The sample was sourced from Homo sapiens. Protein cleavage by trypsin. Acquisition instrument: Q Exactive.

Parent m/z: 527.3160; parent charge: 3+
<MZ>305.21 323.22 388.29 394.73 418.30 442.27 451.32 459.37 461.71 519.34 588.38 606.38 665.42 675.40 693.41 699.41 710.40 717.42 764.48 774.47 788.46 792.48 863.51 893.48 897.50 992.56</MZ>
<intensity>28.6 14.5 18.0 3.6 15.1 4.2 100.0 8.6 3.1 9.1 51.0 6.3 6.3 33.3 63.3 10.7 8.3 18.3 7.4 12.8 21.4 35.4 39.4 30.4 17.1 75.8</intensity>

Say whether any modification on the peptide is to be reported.
The answer is yes: a TMTpro tag on the N-terminus and a TMTpro tag on K9.

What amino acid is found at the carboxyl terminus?
K (lysine).

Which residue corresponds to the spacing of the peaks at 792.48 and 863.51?
Peak-to-peak difference 71.03; matches alanine (A), residue mass 71.04.

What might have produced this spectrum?
(tmtpro)-LTSSVAEHK(tmtpro) - 0.99

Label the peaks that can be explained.
305.21 (cleaved tag); 394.73 (y(4)^2+); 418.30 (b(1)); 451.32 (y(1)); 519.34 (b(2)); 588.38 (y(2)); 606.38 (b(3)); 665.42 (a(4)); 675.40 (b(4)-H2O); 693.41 (b(4)); 699.41 (y(3)-H2O); 717.42 (y(3)); 764.48 (a(5)); 774.47 (b(5)-H2O); 788.46 (y(4)); 792.48 (b(5)); 863.51 (b(6)); 992.56 (b(7))

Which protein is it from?
Supervillin (SVIL, O95425), residues 1341 to 1349.

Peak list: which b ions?
b1, b2, b3, b4, b5, b6 and b7.

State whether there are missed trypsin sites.
No site was missed.

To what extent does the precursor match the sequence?
Error +2.2 ppm vs. calculated m/z 527.3148.